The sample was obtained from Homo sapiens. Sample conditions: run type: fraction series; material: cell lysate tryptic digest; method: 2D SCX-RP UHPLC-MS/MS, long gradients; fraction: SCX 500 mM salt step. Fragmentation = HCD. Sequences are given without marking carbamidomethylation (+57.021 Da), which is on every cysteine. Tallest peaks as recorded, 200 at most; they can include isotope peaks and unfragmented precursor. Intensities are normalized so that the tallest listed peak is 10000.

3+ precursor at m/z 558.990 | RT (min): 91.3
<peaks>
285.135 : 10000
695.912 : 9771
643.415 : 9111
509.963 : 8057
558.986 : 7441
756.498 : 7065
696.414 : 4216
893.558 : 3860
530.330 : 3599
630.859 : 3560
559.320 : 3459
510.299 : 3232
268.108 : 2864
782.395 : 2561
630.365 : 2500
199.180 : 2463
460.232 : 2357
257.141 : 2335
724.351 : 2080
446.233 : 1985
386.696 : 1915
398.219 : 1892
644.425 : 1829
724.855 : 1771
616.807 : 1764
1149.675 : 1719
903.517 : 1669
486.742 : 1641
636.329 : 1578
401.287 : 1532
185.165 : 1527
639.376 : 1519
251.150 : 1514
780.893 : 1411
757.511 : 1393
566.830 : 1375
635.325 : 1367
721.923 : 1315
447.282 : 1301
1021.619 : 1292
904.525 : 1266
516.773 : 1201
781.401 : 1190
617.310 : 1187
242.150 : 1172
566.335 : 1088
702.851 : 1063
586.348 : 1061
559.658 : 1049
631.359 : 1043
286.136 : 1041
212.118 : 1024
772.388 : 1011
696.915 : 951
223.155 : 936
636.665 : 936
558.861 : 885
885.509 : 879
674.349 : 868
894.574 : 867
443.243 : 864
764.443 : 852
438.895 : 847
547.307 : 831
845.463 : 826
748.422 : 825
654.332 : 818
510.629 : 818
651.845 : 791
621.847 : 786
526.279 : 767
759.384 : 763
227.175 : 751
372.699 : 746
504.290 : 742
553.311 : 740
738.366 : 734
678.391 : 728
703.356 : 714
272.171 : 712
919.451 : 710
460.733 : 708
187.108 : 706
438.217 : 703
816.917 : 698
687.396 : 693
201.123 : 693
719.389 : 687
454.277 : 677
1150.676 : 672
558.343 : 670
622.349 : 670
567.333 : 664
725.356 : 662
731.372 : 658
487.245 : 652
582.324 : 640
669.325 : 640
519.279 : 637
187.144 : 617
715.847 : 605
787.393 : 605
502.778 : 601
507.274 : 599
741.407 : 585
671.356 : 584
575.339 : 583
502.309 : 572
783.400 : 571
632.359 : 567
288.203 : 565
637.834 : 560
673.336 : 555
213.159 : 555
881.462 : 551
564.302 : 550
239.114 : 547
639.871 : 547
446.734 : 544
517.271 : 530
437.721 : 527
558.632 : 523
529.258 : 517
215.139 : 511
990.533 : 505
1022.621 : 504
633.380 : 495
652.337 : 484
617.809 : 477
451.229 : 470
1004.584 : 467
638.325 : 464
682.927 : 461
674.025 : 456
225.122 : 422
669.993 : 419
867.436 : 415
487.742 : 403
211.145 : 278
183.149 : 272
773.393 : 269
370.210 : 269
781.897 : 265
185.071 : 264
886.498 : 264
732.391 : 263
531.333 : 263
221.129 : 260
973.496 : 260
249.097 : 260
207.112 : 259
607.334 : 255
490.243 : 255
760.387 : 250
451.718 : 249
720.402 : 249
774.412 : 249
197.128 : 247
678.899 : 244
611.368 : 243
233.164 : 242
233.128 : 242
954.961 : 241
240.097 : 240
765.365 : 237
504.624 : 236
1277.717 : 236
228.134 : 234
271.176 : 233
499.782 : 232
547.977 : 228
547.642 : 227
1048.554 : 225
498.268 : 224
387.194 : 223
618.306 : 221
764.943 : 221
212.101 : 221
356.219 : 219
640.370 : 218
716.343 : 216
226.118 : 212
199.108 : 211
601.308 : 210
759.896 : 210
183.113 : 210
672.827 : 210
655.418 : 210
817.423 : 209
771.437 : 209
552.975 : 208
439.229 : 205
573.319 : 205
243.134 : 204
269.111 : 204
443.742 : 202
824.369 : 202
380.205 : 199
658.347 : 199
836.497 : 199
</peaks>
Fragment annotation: 285.135 b2, 695.912 y11(2+), 643.415 y5, 509.963 y12(3+), 558.986 parent(3+), 756.498 y6, 696.414 y11(2+) 13C, 893.558 y7, 530.330 y4, 630.859 y10-NH3(2+), 559.320 parent(3+) 13C, 510.299 y12(3+) 13C, 782.395 b6, 630.365 y10-H2O(2+), 199.180 internal-LI-CO, 460.232 b7(2+), 257.141 a2, 398.219 b3, 1149.675 y9, 636.329 b5-H2O, 401.287 y3, 639.376 y10(2+), 251.150 internal-HL, 566.830 y9-NH3(2+), 447.282 y7(2+), 1021.619 y8, 516.773 b8(2+), 242.150 internal-LQ, 566.335 y9-H2O(2+), 559.658 parent(3+) 13C2, 631.359 y10-NH3(2+) 13C, 286.136 b2 13C, 696.915 y11(2+) 13C2, 223.155 internal-HL-CO, 764.443 y12(2+), 654.332 b5, 510.629 y12(3+) 13C2, 526.279 b4, 227.175 internal-LI, 553.311 parent-NH3(3+), 919.451 b7, 460.733 b7(2+) 13C, 687.396 y11-NH3(2+), 1150.676 y9 13C, 567.333 y9-NH3(2+) 13C, 575.339 y9(2+), 502.309 y8-H2O(2+), 783.400 b6 13C, 288.203 y2, 637.834 b10(2+), 517.271 b8(2+) 13C, 215.139 internal-IE-CO, 1022.621 y8 13C, 451.229 b7-H2O(2+), 1004.584 y8-NH3, 225.122 internal-IE-H2O, 370.210 internal-LQQ, 531.333 y4 13C, 451.718 b7-NH3(2+), 765.365 b6-NH3, 271.176 y2-NH3, 498.268 internal-LQQQ, 764.943 y12(2+) 13C, 356.219 internal-LIE, 573.319 b9(2+), 243.134 internal-IE, 380.205 b3-H2O
First choice: FHLQQQHLIELIR
Reliability: very high
Modified residues: none; Calculated monoisotopic mass: 1673.9366 Da; Backbone bonds with an ion: 11 of 12; Protein match: Glucose-induced degradation protein 8 homolog (GID8, Q9NWU2); Organism: Homo sapiens; Order not fixed by the main ion series: I12-R13